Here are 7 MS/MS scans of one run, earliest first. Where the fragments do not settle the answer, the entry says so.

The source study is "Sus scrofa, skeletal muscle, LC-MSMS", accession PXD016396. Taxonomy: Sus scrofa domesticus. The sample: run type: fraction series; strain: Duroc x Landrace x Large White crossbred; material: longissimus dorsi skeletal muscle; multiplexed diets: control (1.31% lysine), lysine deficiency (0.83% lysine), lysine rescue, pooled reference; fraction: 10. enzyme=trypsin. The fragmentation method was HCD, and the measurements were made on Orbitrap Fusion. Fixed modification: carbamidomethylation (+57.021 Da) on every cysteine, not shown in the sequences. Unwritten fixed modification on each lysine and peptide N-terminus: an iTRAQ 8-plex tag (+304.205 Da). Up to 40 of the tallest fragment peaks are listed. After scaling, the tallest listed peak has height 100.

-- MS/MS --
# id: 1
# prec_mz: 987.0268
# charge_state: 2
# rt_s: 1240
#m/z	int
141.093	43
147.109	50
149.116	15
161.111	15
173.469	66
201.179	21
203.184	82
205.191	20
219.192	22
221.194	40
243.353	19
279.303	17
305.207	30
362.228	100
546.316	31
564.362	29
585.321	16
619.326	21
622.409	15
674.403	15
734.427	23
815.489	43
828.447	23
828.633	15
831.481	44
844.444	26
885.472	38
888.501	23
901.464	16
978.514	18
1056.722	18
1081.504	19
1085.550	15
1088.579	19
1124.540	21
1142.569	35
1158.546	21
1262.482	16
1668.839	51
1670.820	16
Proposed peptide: GPSGPQGP[+15.9949]SGPP[+15.9949]GP[+15.9949]K (70%)
Measured neutral mass: 1972.039 Da
Fragment ions:
| m/z | ion |
|---|---|
| 564.36 | y2 |
| 734.43 | y4 |
| 831.48 | y5 |
| 888.50 | y6 |
| 1088.58 | y8 |
| 362.23 | b1 |
| 546.32 | b3 |
| 828.45 | b6 |
| 885.47 | b7 |
| 1085.55 | b9 |
| 1142.57 | b10 |
| 585.32 | b4-H2O |
| 1124.54 | b10-H2O |
| 978.51 | p-NH3++ |

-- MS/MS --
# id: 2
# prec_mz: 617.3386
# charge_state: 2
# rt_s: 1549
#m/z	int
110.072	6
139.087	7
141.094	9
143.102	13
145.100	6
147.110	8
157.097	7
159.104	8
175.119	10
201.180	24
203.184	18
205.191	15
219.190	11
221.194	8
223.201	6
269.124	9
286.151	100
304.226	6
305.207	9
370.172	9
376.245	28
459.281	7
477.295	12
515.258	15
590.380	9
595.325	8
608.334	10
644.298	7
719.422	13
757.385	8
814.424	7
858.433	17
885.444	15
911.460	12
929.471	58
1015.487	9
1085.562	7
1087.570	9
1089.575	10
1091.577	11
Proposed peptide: ATLEQTE[-18.0106]R (85%)
Monoisotopic mass: 1232.6668 Da | Error: -3.3 ppm | Measured neutral mass: 1232.663 Da | Order not shown by the fragments: Q5-T6
Fragment ions:
| m/z | ion |
|---|---|
| 175.12 | y1 |
| 286.15 | y2 |
| 515.26 | y4 |
| 644.30 | y5 |
| 757.39 | y6 |
| 858.43 | y7 |
| 376.25 | b1 |
| 477.30 | b2 |
| 590.38 | b3 |
| 719.42 | b4 |
| 269.12 | y2-NH3 |
| 370.17 | y3-NH3 |
| 459.28 | b2-H2O |
| 608.33 | p-H2O++ |

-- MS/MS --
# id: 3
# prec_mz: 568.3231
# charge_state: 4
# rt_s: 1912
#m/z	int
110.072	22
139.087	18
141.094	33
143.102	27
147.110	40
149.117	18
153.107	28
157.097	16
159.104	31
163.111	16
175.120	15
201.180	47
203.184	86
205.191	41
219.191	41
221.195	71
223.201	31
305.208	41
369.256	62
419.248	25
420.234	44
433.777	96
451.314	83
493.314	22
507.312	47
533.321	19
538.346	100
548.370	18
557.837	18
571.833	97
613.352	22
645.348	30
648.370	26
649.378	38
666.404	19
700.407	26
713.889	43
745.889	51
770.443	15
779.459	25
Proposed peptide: KEFEM[+15.9949]SNLQSK picked at isotope +1 (99%)
Monoisotopic mass: 2268.2552 Da | Measured neutral mass: 2269.263 Da (M+1 peak) | Order not shown by the fragments: S6-N7
Fragment ions:
| m/z | ion |
|---|---|
| 451.31 | y1 |
| 538.35 | y2 |
| 666.40 | y3 |
| 369.26 | b1++ |
| 433.78 | b2++ |
| 507.31 | b3++ |
| 571.83 | b4++ |
| 645.35 | b5++ |
| 745.89 | b7++ |
| 649.38 | y3-NH3 |
| 305.21 | whole tag |

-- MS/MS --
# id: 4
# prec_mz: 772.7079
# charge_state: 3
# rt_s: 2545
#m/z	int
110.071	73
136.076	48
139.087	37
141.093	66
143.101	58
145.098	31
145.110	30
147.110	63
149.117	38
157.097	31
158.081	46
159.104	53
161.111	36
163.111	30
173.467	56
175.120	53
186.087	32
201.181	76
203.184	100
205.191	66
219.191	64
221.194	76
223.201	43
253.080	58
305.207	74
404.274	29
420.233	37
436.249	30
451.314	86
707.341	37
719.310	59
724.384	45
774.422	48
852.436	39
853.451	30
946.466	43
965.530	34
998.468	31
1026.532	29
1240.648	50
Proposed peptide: MEGD[-18.0106]LNEM[+15.9949]EIQLNHANR (20%); alternatively ME[-18.0106]GDLNEM[+15.9949]EIQLNHANR (15%)
Measured neutral mass: 2315.102 Da
Fragment ions for the first candidate:
| m/z | ion |
|---|---|
| 175.12 | y1 |
| 724.38 | y6 |
| 852.44 | y7 |
| 965.53 | y8 |
| 436.25 | b1 |
| 946.47 | b6 |
| 110.07 | immonium H |

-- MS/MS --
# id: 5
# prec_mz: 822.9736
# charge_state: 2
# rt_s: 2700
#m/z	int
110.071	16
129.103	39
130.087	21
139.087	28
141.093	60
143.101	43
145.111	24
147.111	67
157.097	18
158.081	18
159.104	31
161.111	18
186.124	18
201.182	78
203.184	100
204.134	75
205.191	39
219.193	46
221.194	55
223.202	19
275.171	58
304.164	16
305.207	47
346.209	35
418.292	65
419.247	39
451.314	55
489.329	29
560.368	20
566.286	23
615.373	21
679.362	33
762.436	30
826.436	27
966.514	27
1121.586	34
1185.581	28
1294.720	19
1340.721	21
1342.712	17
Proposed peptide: LAAAGYDVEK (70%)
Measured neutral mass: 1643.933 Da
Fragment ions:
| m/z | ion |
|---|---|
| 451.31 | y1 |
| 418.29 | b1 |
| 489.33 | b2 |
| 560.37 | b3 |
| 966.51 | b7 |
| 305.21 | whole tag |

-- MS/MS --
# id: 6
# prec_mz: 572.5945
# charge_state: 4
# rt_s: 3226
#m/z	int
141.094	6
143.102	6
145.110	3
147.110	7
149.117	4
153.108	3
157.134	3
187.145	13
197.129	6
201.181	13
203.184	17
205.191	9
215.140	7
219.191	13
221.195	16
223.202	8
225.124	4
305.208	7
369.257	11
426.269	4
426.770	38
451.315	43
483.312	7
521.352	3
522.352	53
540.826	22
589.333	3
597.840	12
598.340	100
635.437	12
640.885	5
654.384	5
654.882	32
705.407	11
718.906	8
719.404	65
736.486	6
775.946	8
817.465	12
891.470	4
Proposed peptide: KDIDDLELTLAK picked at isotope +1 (99%)
Monoisotopic mass: 2285.3610 Da | Measured neutral mass: 2286.349 Da (M+1 peak) | Order not shown by the fragments: none
Fragment ions:
| m/z | ion |
|---|---|
| 451.32 | y1 |
| 522.35 | y2 |
| 635.44 | y3 |
| 736.49 | y4 |
| 369.26 | b1++ |
| 426.77 | b2++ |
| 483.31 | b3++ |
| 540.83 | b4++ |
| 598.34 | b5++ |
| 654.88 | b6++ |
| 719.40 | b7++ |
| 775.95 | b8++ |
| 589.33 | b5-H2O++ |
| 817.47 | b9-H2O++ |
| 187.15 | LT-CO internal |
| 197.13 | LT-H2O internal |
| 215.14 | LT internal |

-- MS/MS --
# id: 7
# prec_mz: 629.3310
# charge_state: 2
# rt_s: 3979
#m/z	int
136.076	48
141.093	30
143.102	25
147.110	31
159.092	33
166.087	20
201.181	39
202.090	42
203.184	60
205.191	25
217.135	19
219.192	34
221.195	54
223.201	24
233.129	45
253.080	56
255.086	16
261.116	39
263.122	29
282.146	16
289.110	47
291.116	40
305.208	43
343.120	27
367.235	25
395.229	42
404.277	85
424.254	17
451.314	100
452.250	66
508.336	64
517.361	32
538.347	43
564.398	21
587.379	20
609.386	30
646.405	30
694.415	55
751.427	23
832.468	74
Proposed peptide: VLEADPYF (98%)
Monoisotopic mass: 1256.6596 Da | Error: -9.6 ppm | Measured neutral mass: 1256.647 Da | Order not shown by the fragments: A4-D5, P6-Y7
Fragment ions:
| m/z | ion |
|---|---|
| 166.09 | y1 |
| 404.28 | b1 |
| 517.36 | b2 |
| 646.41 | b3 |
| 832.47 | b5 |
| 136.08 | immonium Y |